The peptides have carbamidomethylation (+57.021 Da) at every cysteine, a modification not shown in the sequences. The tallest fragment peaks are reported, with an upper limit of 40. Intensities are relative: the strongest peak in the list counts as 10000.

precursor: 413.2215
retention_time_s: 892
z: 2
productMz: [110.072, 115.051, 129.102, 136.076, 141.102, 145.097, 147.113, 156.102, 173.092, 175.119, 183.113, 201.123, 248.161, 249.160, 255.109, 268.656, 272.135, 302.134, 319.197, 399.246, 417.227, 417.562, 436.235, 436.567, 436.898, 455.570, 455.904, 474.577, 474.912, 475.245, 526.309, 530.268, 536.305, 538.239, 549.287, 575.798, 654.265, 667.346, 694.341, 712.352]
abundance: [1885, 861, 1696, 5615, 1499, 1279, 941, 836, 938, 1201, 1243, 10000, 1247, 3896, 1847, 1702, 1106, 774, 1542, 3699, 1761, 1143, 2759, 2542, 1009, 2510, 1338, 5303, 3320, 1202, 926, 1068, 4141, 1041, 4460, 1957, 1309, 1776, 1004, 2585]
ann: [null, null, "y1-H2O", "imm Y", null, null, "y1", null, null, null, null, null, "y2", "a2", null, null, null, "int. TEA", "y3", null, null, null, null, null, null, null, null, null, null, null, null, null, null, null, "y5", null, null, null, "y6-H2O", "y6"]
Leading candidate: LYTEATK - almost certain
Elemental formula: C37H60N8O13
Precursor mass error: +0.6 ppm
Share of listed intensity explained: 27%
Bond coverage: 5 of 6
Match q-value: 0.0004
Protein match: Molecular co-chaperone STI1 (A0A0F7SZ19)
Species: Phaffia rhodozyma
Order not fixed by the main ion series: T3-E4

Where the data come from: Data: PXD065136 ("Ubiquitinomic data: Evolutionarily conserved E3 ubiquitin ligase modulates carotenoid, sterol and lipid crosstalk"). This sample is of Phaffia rhodozyma origin. Sample details: strain: CBS 6938; genotype: wild type; material: cells; time: 12 h culture; extract: K-ε-GG ubiquitin remnant peptide enrichment. Protease for the digest: trypsin. Fragmentation was carried out by HCD, with Q Exactive HF-X as the instrument.